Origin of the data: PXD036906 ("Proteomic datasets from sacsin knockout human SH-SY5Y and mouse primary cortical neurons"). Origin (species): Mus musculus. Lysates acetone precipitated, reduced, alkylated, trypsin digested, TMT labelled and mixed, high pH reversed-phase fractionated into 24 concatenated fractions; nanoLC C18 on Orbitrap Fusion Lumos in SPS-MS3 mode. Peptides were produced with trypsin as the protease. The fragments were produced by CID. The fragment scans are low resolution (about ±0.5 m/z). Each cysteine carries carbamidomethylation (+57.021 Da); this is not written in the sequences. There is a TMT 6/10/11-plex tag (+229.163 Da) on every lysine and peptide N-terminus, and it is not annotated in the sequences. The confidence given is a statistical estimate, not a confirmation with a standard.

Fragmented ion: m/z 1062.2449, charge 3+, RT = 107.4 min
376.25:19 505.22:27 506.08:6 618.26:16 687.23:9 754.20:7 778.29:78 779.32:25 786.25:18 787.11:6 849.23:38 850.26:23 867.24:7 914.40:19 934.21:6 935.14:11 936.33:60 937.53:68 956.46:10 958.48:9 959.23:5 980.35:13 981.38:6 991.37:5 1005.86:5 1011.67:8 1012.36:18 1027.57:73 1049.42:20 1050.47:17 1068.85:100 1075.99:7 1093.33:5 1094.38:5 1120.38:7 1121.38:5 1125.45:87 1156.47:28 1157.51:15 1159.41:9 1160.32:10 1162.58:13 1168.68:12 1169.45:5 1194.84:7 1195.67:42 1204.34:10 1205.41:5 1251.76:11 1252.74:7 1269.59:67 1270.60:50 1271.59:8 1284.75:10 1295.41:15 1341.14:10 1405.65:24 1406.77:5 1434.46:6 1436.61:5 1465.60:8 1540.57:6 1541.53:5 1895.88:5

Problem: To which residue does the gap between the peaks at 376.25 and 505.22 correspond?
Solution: Gap of 128.97 observed, consistent with residue mass 129.04 for glutamate (E).

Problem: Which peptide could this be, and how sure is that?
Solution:
1. QDDVVQLELPVTEAQQLLSACIEK, secure

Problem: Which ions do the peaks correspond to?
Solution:
376.25,y1
505.22,y2
506.08,y2 13C
618.26,y3
687.23,b4
778.29,y4
779.32,y4 13C
786.25,b5
787.11,b5 13C
849.23,y5
850.26,y5 13C
914.40,b6
936.33,y6
958.48,y15^2+
1005.86,y16-18^2+
1012.36,b16^2+
1027.57,b7
1049.42,y7
1068.85,b17^2+
1125.45,b18^2+
1156.47,b8
1157.51,b8 13C
1159.41,b19-18^2+
1162.58,y8
1168.68,b19^2+
1204.34,b20^2+
1269.59,b9
1270.60,b9 13C
1341.14,b22^2+
1465.60,b11